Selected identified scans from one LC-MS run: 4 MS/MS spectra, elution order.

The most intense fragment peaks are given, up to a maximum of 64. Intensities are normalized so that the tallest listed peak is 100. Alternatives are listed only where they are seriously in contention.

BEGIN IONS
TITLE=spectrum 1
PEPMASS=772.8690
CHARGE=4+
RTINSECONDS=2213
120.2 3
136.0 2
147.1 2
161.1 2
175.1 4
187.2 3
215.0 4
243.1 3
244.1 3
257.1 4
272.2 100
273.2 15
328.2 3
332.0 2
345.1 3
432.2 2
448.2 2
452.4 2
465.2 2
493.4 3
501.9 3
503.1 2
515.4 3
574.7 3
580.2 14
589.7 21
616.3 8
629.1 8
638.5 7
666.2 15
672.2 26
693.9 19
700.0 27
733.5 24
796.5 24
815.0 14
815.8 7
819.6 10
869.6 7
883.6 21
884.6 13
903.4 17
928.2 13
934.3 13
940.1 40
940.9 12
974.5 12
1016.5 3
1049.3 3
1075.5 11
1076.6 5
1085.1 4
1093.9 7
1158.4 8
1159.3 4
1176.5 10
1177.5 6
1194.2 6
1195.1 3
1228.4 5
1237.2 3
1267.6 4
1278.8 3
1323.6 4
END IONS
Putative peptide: GGGIAHKDLDRVMDYHFTTAEASTQDPR
Assignment confidence: 99%
Modified residues: none; Precursor mass error: +0.0 ppm; Protein match: Branched-chain alpha-ketoacid dehydrogenase kinase (Bckdk, O55028); Residues whose order the peaks leave open: G1-H6, K7-D14, E21-A22, T24-D26
Labelled peaks: F immonium (120.2); Y immonium (136.0); y1 (175.1); y2 (272.2); a5 (328.2); y8++ (452.4); a6 (465.2); b6 (493.4); b16+++ (589.7); y5 (616.3); b18+++ (672.2); b19-H2O+++ or b19-NH3+++ (700.0); b14++ (733.5); b22+++ (796.5); b15++ (815.0); b16++ (883.6); y8 (903.4); b26+++ (940.1); y9 (974.5); y10 (1075.5); y10 isotope (1076.6); y11 (1176.5); y11 isotope (1177.5); b23++ (1237.2); b24-H2O++ (1278.8); y12 (1323.6)

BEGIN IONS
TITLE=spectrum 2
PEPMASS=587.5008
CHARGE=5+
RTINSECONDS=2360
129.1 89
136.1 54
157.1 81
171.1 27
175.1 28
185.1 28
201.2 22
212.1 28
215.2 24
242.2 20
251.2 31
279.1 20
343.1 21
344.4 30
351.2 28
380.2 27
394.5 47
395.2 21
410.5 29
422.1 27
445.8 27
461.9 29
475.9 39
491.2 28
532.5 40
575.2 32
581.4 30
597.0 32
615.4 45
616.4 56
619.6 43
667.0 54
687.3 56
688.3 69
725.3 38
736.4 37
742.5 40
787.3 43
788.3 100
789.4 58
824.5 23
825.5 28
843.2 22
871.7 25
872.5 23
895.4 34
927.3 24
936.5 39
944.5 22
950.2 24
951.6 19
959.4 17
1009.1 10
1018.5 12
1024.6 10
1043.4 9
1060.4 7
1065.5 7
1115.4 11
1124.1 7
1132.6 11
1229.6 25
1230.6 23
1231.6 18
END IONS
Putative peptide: ALNDHHVYLEGTLLKPNMVTAGHACTK
Assignment confidence: 90%
Protein match: Fructose-bisphosphate aldolase B (Aldob, Q91Y97)
Labelled peaks: y1-H2O (129.1); Y immonium (136.1); a2 (157.1); b2 (185.1); y3 (351.2); b7++ (394.5); y4 (422.1); b8++ (475.9); y14+++ (491.2); b9++ (532.5); y17+++ (581.4); b10++ (597.0); y12++ (615.4); y6 (616.4); y7 (687.3); b6 (688.3); y14++ (736.4); b7 (787.3); y8 (788.3); y8 isotope (789.4); y16++ (843.2); y17++ (871.7); y18++ (936.5); y10 (1018.5); y11 (1132.6); y12 (1229.6); y12 isotope (1230.6)

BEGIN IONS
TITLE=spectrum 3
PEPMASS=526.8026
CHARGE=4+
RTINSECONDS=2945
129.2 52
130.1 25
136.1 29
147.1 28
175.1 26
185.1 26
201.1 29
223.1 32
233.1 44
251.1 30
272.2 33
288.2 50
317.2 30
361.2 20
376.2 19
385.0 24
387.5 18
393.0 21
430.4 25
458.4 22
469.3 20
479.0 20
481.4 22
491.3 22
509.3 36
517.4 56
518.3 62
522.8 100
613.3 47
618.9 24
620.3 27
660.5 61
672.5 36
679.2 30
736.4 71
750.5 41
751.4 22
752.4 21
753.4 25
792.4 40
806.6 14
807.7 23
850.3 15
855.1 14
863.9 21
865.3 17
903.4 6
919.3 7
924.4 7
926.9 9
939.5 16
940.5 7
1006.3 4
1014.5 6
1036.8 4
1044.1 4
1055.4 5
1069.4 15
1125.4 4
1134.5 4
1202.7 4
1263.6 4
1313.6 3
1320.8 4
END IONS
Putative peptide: HLQLAIRNDEELNKLLGK
Assignment confidence: 90%
Modified residues: none; Precursor mass error: +0.6 ppm; Residues whose order the peaks leave open: H1-L2, L4-E11, N13-K14, L16-G17
Labelled peaks: y1-H2O (129.2); y1 (147.1); a2 (223.1); b2-H2O (233.1); b2 (251.1); y3 (317.2); b3-H2O (361.2); y4 (430.4); y16+++ (618.9); b11++ (660.5); y6 (672.5); y15++ (863.9)

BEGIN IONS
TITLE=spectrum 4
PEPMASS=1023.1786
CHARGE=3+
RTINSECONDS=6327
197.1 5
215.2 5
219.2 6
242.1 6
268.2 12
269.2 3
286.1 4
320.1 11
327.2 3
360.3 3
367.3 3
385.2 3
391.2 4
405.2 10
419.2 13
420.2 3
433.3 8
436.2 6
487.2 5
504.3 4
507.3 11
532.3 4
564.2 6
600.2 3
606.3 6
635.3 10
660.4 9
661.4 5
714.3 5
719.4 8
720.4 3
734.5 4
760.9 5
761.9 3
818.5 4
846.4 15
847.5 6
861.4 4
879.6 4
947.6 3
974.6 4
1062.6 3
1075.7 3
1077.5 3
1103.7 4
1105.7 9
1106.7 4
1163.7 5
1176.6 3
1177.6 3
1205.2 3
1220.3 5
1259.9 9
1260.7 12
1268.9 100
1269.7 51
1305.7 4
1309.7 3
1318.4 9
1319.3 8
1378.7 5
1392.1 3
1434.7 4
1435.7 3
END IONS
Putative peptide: ITAFVPNDGCLNFIEENDEVLVAGFGRK
Assignment confidence: 90%
Protein match: Small ribosomal subunit protein uS12 (Rps23, P62267)
Labelled peaks: b2-H2O (197.1); b2 (215.2); b3-H2O (268.2); y3 (360.3); a4 (405.2); b4 (433.3); a5 (504.3); y4 (507.3); b5 (532.3); y5 (564.2); y6 (635.3); y7 (734.5); y23+++ (846.4); y10 (1075.7); y20++ (1105.7); y23-H2O++ or y23-NH3++ (1259.9); y23++ (1268.9); y24++ (1318.4)

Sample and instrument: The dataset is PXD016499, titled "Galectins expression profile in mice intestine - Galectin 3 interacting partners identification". Sample source (organism): Mus musculus. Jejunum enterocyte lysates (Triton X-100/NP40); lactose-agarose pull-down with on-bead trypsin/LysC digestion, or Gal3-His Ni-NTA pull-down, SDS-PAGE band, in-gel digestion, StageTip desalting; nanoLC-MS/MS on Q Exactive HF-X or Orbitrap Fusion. Recorded for this sample: strain: C57BL/6; material: jejunum enterocytes. Digestion of the proteins employed trypsin. The technique used to fragment the peptides was HCD. MS2 resolution: low (0.5 m/z tolerance).